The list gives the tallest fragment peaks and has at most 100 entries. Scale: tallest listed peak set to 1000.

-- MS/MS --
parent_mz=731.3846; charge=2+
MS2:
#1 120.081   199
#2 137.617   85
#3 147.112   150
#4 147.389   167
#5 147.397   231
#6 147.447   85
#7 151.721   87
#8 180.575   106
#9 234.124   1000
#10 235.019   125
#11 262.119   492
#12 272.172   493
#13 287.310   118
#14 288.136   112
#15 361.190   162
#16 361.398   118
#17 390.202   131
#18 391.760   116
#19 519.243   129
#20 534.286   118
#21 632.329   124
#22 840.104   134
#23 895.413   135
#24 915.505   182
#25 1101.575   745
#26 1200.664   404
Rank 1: NFVDAGLLLENEK - 0.99
Modifications: none
Calculated monoisotopic mass: 1460.7511 Da
Error: +2.4 ppm
Explained intensity: 63%
Bond coverage: 7 of 12
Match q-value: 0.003
Taxon: Trichoplusia ni
Order not shown by the fragments: N1-F2, D4-A5, G6-L8, N11-E12
Annotated peaks:
147.112  y1 +K
390.202  y3 +NE
519.243  y4 +E
632.329  y5 +L
915.505  y8 +GLL
1101.575  y10 +DA
1200.664  y11 +V
262.119  b2 +NF
361.190  b3 +V
234.124  a2
120.081  immonium F

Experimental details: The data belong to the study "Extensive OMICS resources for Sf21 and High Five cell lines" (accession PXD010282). Species in the dataset: Spodoptera frugiperda and Trichoplusia ni. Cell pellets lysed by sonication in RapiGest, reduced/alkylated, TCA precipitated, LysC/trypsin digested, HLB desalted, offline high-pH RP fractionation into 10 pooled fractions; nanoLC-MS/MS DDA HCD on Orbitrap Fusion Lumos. Sample conditions: strain: High Five; material: cells; extract: tryptic peptides, high pH reversed-phase prefractionated; method: MaxQuant Andromeda peak list, HCD FTMS. Proteins were digested with trypsin. Multiply charged fragments may be listed at their singly charged m/z, since the data were charge-deconvoluted.